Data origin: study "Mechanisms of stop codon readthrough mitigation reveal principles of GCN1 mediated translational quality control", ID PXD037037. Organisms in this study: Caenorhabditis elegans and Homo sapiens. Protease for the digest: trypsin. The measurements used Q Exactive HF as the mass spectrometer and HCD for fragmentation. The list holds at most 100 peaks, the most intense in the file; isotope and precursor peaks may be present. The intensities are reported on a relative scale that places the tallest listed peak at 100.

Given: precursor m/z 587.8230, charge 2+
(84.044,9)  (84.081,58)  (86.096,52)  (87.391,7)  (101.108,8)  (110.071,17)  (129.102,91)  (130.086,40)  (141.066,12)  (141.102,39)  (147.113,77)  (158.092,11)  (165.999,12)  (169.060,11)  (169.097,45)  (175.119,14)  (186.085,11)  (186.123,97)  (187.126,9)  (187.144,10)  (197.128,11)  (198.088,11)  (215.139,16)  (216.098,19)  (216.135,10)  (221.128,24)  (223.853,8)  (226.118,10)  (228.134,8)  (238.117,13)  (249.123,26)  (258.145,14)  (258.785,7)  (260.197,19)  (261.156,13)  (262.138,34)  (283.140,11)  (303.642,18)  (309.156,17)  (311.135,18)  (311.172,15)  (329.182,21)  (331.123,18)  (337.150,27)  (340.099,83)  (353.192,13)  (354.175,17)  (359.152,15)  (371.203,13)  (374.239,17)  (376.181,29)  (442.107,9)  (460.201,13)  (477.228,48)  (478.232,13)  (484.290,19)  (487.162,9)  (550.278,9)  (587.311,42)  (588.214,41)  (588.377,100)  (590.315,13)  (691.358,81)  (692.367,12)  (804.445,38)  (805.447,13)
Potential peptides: {"QNKITITNDK": "very strong"}
Chemical formula: C49H87N15O18; Calculated monoisotopic mass: 1173.6354 Da; Mass error: -3.3 ppm; Share of listed intensity explained: 46%; Cleavages seen: 7 of 9; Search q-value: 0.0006; Protein: Heat shock protein hsp-1 (hsp-1, P09446); Residues: 499-508
Assignments: y1-H2O at 129.102 | y6 at 691.358 | y1 at 147.113 | immonium K-NH3 at 84.081 | immonium L/I at 86.096 | y4 at 477.228 | y1-NH3 at 130.086 | y7 at 804.445 | y2 at 262.138 | y3 at 376.181 | int ITN at 329.182 | b4 at 484.290 | int TND at 331.123 | b3-NH3 at 354.175 | y3-NH3 at 359.152 | int ITN-H2O at 311.172 | b3-H2O at 353.192 | y7 isotope at 805.447 | y4 isotope at 478.232 | y5 at 590.315 | b3 at 371.203 | y4-NH3 at 460.201 | y6 isotope at 692.367 | immonium Q-NH3 at 84.044 | immonium K at 101.108